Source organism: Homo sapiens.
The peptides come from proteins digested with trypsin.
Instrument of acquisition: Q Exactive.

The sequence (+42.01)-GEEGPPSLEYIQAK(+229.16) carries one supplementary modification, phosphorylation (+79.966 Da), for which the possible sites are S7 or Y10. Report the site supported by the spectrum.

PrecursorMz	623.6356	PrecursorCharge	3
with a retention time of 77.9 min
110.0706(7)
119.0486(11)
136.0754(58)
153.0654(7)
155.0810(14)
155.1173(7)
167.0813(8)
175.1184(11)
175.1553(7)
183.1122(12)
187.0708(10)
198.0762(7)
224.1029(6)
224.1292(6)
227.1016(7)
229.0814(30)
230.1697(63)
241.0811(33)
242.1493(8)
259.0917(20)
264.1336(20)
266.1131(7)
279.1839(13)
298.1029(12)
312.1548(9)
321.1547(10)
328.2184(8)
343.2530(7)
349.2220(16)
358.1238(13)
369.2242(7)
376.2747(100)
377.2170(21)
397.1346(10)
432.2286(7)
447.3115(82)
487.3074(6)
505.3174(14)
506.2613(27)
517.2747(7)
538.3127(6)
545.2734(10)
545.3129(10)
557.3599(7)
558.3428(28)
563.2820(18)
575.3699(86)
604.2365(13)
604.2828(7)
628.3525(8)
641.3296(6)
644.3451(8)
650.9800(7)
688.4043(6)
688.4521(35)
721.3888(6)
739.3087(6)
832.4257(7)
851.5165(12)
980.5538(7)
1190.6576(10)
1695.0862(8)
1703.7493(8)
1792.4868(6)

Judged by y5 at 851.5165 and y6 at 980.5538, the fit is to S7 and not to Y10. S7 is the site: (+42.01)-GEEGPPS(+79.97)LEYIQAK(+229.16).

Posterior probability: 0.98
Fragment assignments:
  376.2747 y1
  447.3115 y2
  575.3699 y3
  688.4521 y4
  851.5165 y5
  980.5538 y6
  229.0814 b2
  358.1238 b3
  557.3599 y3-H2O
  558.3428 y3-NH3
  397.1346 b4-H2O
  155.0810 int. GP
  187.0708 int. EG
  241.0811 int. EE-H2O
  242.1493 int. IQ
  259.0917 int. EE
  604.2365 int. PPS(+79.97)LE
  136.0754 imm Y
  230.1697 cleaved tag